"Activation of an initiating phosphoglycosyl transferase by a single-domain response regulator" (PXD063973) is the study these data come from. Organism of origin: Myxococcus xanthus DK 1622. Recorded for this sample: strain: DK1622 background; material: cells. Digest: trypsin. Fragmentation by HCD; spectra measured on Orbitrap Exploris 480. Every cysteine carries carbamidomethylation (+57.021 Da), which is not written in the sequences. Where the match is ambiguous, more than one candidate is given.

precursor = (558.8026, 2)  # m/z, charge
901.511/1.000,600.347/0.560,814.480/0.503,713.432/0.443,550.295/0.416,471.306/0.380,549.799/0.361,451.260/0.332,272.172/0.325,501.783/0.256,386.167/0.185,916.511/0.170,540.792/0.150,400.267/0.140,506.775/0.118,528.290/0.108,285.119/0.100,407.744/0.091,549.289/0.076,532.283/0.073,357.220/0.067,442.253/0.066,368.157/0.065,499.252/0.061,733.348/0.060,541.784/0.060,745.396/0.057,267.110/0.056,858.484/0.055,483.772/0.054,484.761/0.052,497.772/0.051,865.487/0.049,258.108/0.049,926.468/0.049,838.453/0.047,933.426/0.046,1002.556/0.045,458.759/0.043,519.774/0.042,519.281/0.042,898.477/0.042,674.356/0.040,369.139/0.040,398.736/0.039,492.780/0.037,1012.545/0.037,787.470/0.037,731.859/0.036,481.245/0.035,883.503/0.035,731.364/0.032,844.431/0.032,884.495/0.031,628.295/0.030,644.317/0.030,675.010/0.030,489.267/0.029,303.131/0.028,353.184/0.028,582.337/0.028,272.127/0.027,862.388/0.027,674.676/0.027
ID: NTSTLEAKPR [almost certain]
Modifications: none
Precursor mass error: -2.5 ppm
Backbone bonds with an ion: 8 of 9
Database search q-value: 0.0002
Protein match: Large ribosomal subunit protein bL25 (rplY, Q1D293)
Position in protein: 4-13
Species: Myxococcus xanthus
Stretches of unproven order: P9-R10
Marked peaks:
272.172: y2+
285.119: b3-H2O+
303.131: b3+
357.220: y6++
386.167: b4-H2O+
398.736: y7-H2O++
400.267: y3+
407.744: y7++
442.253: y8-H2O++
451.260: y8++
471.306: y4+
492.780: y9-H2O++
499.252: b5-H2O+
501.783: y9++
549.799: parent-H2O++
550.295: parent-NH3++
582.337: y5-H2O+
600.347: y5+
628.295: b6-H2O+
713.432: y6+
814.480: y7+
883.503: y8-H2O+
901.511: y8+
1002.556: y9+